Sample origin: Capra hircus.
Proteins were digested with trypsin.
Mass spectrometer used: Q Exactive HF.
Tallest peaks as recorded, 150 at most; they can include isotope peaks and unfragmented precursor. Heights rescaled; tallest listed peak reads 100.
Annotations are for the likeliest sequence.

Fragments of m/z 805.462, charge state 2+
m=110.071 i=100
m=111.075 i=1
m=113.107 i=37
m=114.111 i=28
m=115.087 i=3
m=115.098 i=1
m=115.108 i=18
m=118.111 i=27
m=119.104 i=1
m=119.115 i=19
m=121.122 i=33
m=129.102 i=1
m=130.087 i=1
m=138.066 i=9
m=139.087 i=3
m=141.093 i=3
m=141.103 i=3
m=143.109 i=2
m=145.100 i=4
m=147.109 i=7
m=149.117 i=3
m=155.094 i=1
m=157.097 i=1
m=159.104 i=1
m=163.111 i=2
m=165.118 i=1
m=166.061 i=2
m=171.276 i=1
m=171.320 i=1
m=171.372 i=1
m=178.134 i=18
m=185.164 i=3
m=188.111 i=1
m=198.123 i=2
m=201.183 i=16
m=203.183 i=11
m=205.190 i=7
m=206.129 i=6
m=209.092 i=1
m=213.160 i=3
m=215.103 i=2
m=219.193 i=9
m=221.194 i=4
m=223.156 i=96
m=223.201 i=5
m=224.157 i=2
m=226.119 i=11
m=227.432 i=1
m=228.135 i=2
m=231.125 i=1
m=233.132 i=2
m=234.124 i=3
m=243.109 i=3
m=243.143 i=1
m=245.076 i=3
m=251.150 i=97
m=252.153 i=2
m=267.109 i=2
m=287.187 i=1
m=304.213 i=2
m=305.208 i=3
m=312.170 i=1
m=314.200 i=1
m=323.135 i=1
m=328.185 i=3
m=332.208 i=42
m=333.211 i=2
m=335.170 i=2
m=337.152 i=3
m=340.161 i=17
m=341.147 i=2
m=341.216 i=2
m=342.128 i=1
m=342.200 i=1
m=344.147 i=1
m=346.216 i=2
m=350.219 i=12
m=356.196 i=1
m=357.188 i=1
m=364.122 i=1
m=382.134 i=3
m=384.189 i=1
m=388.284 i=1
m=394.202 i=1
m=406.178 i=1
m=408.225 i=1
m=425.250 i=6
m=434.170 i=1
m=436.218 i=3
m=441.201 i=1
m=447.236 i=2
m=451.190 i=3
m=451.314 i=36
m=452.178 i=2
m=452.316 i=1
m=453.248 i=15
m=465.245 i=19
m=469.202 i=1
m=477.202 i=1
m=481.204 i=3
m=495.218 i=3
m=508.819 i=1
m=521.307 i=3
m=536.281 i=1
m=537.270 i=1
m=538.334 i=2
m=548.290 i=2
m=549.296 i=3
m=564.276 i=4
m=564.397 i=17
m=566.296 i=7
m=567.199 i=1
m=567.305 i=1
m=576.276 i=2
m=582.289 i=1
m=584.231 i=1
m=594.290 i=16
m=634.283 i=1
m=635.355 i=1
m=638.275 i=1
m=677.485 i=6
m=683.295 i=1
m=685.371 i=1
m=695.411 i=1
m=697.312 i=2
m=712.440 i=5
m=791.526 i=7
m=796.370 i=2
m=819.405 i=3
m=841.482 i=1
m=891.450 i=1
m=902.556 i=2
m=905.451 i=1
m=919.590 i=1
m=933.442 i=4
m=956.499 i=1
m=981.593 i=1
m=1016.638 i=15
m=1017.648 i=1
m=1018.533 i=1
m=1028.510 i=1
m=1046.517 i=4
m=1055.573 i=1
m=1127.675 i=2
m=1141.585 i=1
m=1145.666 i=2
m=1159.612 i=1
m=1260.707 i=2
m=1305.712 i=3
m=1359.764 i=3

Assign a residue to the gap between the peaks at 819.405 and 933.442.
It works out to 114.037, which fits asparagine (N) (residue mass 114.043).

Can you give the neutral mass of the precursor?
From (m/z − 1.00728) × 2 we get 1608.909 Da.

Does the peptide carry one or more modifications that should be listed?
Yes. Modification(s): an iTRAQ 8-plex tag on K11.

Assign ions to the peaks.
451.31 [y1], 564.40 [y2], 677.49 [y3], 791.53 [y4], 919.59 [y5], 1016.64 [y6], 508.82 [y6++], 1145.67 [y7], 1260.71 [y8], 1359.76 [y9], 251.15 [b2], 350.22 [b3], 465.25 [b4], 594.29 [b5], 819.41 [b7], 933.44 [b8], 1046.52 [b9], 1159.61 [b10], 902.56 [y5-NH3], 1127.68 [y7-H2O], 332.21 [b3-H2O], 447.24 [b4-H2O], 576.28 [b5-H2O], 1028.51 [b9-H2O], 1141.59 [b10-H2O], 223.16 [a2], 566.30 [a5], 905.45 [a8], 1018.53 [a9], 185.16 [int(LV-CO)], 198.12 [int(PQ-CO)], 213.16 [int(LV)], 215.10 [int(VD)], 226.12 [int(PQ)], 228.14 [int(NL)], 243.11 [int(QN)], 245.08 [int(DE)], 328.19 [int(LVD)], 340.16 [int(PQN)], 341.22 [int(NLI)], 342.13 [int(DEP)], 344.15 [int(VDE)], 441.20 [int(VDEP)], 453.25 [int(PQNL)], 469.20 [int(EPQN)], 110.07 [immonium H], 113.11 [tag reporter], 114.11 [tag reporter], 115.11 [tag reporter], 118.11 [tag reporter], 119.10 [tag reporter], 119.12 [tag reporter], 121.12 [tag reporter], 111.08 [immonium H M+1], 224.16 [a2 M+1], 252.15 [b2 M+1], 333.21 [b3-H2O M+1], 452.32 [y1 M+1], 1017.65 [y6 M+1]

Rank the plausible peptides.
HLVDEPQNLIK[iTRAQ8plex]
Certainty: very strong
Other candidates: none

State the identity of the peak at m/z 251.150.
At m/z 251.150 the ion is b2, which denotes the first 2 residues (HL), charge 1+.